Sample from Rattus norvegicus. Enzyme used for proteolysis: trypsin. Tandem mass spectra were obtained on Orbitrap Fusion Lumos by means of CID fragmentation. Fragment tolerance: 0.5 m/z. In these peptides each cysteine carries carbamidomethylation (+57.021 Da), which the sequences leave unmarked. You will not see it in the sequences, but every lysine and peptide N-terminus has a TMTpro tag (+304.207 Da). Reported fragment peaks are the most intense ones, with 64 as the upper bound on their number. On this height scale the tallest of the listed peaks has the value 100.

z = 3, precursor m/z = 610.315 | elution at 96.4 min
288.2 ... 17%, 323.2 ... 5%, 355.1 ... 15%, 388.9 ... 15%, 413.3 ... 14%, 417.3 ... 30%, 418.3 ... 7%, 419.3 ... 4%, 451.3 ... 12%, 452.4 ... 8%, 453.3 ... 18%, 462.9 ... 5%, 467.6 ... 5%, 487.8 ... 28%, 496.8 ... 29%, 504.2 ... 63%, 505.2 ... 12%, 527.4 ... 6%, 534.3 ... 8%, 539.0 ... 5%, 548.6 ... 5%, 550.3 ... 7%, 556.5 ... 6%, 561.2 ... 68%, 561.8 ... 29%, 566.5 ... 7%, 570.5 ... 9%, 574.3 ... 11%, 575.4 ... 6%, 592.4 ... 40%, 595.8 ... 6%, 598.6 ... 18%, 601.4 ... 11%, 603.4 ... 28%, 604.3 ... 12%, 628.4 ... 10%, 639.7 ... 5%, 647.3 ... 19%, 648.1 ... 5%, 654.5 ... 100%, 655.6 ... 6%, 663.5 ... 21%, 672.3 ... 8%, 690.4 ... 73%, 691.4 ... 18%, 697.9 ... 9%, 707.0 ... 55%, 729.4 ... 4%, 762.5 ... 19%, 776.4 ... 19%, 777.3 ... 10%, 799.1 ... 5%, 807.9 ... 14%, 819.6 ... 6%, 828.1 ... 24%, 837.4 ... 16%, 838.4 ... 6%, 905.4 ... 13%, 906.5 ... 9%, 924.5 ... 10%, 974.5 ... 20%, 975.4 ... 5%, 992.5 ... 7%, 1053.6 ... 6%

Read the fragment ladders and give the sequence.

The 3+ precursor at m/z 610.315 corresponds to a neutral mass of 1827.923 Da.

y series, reading in from the C-terminus, initial value water plus a proton (19.018):
y2 288.2: +269.2 = a gap that could be L/I + R
y3 417.3: +129.1 = E
y4 504.2: +86.9 = S
y5 603.4: +99.2 = V
y6 690.4: +87.0 = S
y7 837.4: +147.0 = F
y8 924.5: +87.1 = S
y9 1053.6: +129.1 = E
Going from the last y ion to the whole peptide (MH+): 775.3 = unidentified residues

b series, N-terminal end first, starting from the mass of a proton (1.007):
b2 534.3: +533.3 = a gap that could be D + N, or Q + T, after taking off the terminal +304.21
b3 647.3: +113.0 = L/I
b4 776.4: +129.1 = E
b5 905.4: +129.0 = E
b6 992.5: +87.1 = S

What the steps support is [533.3]LEESFSVSE[269.2]; they leave the rest open. Read L as L or I.

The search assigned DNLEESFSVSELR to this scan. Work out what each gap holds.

(+304.21)-DN weighs 533.277, for the gap of 533.3.
LR weighs 269.185, for the gap of 269.2.
The whole peptide comes to 1827.918 Da, against 1827.923 measured.

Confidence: near certain, 99%
Peaks accounted for:
288.2: y2
417.3: y3
418.3: y3 iso1
462.9: y8^2
487.8: b6-H2O^2
496.8: b6^2
504.2: y4
505.2: y4 iso1
527.4: y9^2
534.3: b2
561.2: b7-H2O^2
570.5: b7^2
603.4: y5
604.3: y5 iso1
647.3: b3
654.5: b9-H2O^2
663.5: b9^2
672.3: y6-H2O
690.4: y6
691.4: y6 iso1
697.9: b10-H2O^2
707.0: b10^2
762.5: b11-H2O^2
776.4: b4
777.3: b4 iso1
828.1: b12^2
837.4: y7
838.4: y7 iso1
905.4: b5
906.5: b5 iso1
924.5: y8
974.5: b6-H2O
992.5: b6
1053.6: y9